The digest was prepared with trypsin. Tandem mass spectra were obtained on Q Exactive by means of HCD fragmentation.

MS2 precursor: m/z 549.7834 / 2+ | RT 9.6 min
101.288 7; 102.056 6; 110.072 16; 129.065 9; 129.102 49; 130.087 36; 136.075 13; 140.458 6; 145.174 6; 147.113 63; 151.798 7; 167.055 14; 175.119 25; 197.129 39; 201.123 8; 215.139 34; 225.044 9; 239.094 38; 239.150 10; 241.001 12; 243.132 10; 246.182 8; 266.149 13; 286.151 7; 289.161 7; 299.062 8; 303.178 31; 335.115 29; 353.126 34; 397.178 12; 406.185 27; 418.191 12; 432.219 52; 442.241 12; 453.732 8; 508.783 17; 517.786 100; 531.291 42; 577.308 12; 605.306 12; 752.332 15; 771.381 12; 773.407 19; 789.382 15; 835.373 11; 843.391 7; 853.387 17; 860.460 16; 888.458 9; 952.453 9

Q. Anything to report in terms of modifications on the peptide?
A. Yes, the peptide carries oxidation on M6.

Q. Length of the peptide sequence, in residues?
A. 9 residues.

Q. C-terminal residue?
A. K, lysine.

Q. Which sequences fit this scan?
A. VRGEYM(ox)TVK [0.99]

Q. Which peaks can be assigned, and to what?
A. 147.113 [y1], 246.182 [y2], 843.391 [y7], 442.241 [b4], 605.306 [b5], 752.332 [b6], 853.387 [b7], 952.453 [b8], 129.102 [y1-H2O], 130.087 [y1-NH3], 239.150 [b2-NH3], 835.373 [b7-H2O], 418.191 [b7-H2O++], 888.458 [b8-CH4SO], 577.308 [a5], 517.786 [p-CH4SO++], 102.056 [immonium E], 136.075 [immonium Y]

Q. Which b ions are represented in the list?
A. b4, b5, b6, b7 and b8.